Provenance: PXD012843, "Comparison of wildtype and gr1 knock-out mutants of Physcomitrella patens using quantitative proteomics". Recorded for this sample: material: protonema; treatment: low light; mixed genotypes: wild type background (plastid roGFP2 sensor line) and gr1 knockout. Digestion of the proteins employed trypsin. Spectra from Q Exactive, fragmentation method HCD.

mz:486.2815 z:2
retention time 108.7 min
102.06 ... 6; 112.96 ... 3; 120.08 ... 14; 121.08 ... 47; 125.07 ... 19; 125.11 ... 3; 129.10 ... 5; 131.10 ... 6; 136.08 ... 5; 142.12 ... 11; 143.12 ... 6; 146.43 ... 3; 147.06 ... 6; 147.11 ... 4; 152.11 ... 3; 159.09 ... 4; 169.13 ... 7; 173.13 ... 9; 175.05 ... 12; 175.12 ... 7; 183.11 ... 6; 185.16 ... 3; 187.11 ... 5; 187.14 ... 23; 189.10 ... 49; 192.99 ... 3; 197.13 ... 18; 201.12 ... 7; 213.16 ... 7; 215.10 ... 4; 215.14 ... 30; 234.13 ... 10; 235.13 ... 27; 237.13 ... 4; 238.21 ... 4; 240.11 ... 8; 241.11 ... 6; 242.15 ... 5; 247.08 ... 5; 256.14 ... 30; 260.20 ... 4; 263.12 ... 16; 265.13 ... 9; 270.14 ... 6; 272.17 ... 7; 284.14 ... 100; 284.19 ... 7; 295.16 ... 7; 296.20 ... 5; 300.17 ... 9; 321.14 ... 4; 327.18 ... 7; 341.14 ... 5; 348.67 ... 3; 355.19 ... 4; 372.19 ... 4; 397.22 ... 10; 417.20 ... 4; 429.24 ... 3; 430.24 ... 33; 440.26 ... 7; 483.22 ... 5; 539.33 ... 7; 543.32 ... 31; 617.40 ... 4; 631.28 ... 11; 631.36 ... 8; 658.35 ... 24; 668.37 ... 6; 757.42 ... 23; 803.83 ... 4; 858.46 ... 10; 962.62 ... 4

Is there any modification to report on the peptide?
No reportable modification.

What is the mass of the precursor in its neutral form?
First m/z − 1.00728, then × 2: 970.548 Da.

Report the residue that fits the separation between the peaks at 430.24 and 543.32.
The peaks are 113.08 apart, matching leucine or isoleucine (L/I) with residue mass 113.08.

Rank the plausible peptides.
LTVDLPSAR
Est. probability: 99%

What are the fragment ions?
430.24  y4
543.32  y5
215.14  b2
658.35  y6
757.42  y7
187.14  a2
197.13  b2-18
858.46  y8
175.12  y1
296.20  b3-18
429.24  b4

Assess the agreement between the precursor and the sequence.
m/z calculated: 486.2796. Resulting error: +3.8 ppm.